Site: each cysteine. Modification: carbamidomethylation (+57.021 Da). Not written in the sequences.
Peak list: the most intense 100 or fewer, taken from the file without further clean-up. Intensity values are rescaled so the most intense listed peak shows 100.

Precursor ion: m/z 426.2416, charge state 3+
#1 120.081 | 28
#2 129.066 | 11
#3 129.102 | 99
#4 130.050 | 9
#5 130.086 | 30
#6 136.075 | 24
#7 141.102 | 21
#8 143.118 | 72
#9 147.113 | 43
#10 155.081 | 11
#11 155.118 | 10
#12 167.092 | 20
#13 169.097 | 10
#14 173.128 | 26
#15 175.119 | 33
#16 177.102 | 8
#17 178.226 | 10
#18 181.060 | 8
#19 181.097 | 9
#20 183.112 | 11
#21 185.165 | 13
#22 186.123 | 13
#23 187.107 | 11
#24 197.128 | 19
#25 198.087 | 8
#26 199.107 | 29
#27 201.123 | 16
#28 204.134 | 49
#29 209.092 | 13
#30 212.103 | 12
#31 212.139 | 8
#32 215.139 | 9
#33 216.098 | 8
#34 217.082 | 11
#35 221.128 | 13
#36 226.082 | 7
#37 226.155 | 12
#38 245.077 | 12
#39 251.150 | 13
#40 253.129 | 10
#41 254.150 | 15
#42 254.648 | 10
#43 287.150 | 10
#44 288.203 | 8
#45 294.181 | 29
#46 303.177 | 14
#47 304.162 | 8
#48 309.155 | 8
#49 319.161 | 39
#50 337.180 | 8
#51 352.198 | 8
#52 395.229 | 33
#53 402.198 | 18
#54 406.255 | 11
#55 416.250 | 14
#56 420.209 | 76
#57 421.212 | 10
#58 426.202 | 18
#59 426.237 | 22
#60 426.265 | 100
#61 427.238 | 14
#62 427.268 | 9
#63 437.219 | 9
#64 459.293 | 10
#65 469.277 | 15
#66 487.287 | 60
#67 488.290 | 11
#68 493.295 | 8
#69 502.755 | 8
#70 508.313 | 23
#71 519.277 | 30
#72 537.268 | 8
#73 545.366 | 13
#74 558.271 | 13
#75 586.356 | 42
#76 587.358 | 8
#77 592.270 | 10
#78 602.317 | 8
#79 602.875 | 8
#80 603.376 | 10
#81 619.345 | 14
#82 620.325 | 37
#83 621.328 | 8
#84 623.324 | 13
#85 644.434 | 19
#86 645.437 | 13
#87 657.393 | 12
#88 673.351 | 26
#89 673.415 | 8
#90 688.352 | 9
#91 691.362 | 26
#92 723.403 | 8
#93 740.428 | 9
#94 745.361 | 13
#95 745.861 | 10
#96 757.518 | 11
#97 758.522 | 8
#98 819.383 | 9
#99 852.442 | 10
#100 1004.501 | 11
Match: KTSVAVATVTN(deam)GK
Chance of being right: 0.99
Alternatives: -
Modified residues: deamidation on N11; Theoretical neutral mass: 1275.7034 Da; Matched intensity: 41%; Bonds covered: 9 of 12; Precursor neutral mass: 1275.703 Da
Fragment ions:
ion	m/z
y1 +K	147.11
y2 +G	204.13
y3 +N(deam)	319.16
y4 +T	420.21
y5 +V	519.28
y6 +T	620.33
y7 +A	691.36
b4	416.25
b5 +A	487.29
b6 +V	586.36
b7 +A	657.39
y1-H2O	129.10
y1-NH3	130.09
y2-H2O	186.12
y2-NH3	187.11
y4-H2O	402.20
y6-H2O	602.32
y7-H2O	673.35
y7-H2O++	337.18
b2-H2O	212.14
b5-H2O	469.28
b8-H2O	740.43
a5	459.29
precursor+++	426.24
y4 isotope	421.21
b5 isotope	488.29
b6 isotope	587.36
y6 isotope	621.33

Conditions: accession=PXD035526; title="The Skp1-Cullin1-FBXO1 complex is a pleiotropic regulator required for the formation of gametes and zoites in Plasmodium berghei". Source organism: Plasmodium berghei anka. Sample conditions: strain: ANKA; extract: anti-HA co-immunoprecipitation.